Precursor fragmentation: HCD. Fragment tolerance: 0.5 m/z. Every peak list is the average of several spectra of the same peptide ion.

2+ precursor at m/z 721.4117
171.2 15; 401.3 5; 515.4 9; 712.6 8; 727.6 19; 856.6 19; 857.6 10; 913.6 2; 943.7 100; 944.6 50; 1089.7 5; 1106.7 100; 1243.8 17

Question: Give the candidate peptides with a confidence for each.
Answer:
1) VVHYSELVNIIR | 99%

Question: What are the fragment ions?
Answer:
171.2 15 a2+; 401.3 5 y3+; 515.4 9 y4+; 712.6 8 precursor-H2O++; 727.6 19 y6+; 856.6 19 y7+; 857.6 10 y7+ 13C; 913.6 2 ?; 943.7 100 y8+; 944.6 50 y8+ 13C; 1089.7 5 y9-NH3+; 1106.7 100 y9+; 1243.8 17 y10+

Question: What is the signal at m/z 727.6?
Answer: The ion y6+ gives the peak at m/z 727.6; it corresponds to the last 6 residues (LVNIIR), charge 1+.